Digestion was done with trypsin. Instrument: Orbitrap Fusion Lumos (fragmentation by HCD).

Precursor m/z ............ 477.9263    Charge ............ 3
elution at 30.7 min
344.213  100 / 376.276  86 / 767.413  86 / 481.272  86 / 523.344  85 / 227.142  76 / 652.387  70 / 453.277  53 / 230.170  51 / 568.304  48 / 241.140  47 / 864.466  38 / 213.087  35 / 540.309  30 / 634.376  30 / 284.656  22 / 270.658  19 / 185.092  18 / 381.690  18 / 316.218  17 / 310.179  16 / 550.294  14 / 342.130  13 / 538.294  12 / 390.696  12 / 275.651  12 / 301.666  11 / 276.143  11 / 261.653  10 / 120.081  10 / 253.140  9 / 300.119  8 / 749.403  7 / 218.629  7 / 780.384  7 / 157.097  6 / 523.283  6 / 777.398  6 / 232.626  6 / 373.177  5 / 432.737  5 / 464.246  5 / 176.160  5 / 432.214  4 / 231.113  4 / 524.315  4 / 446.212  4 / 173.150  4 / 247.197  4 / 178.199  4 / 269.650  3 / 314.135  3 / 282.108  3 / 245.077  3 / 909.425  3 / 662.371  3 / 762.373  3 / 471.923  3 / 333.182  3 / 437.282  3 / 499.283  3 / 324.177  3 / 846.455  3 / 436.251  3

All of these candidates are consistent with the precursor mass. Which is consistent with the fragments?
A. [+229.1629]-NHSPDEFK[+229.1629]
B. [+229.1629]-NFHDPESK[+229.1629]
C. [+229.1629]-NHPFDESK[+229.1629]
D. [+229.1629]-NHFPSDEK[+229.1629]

It's A: [+229.1629]-NHSPDEFK[+229.1629]. Matched b and y ions per candidate: 15 for A, 2 for B, 4 for C and 4 for D.

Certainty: near certain
Annotation: 120.08 is F immonium, 157.10 is SP-CO internal, 185.09 is SP internal, 213.09 is PD internal, 230.17 is tag ion, 232.63 is b2-NH3 2+, 241.14 is b2 2+, 245.08 is DE internal, 275.65 is b3-H2O 2+, 276.14 is b3-NH3 2+, 282.11 is SPD-H2O internal, 284.66 is b3 2+, 300.12 is SPD internal, 316.22 is a1, 324.18 is b4-H2O 2+, 333.18 is b4 2+, 342.13 is PDE internal, 344.21 is b1, 376.28 is y1, 381.69 is b5-H2O 2+, 390.70 is b5 2+, 432.74 is y5 2+, 446.21 is b6-H2O 2+, 453.28 is a2, 464.25 is b2-NH3, 471.92 is p-H2O 3+, 481.27 is b2, 523.34 is y2, 540.31 is a3, 550.29 is b3-H2O, 568.30 is b3, 634.38 is y3-H2O, 652.39 is y3, 749.40 is y4-H2O, 762.37 is b5-H2O, 767.41 is y4, 780.38 is b5, 846.46 is y5-H2O, 864.47 is y5, 909.43 is b6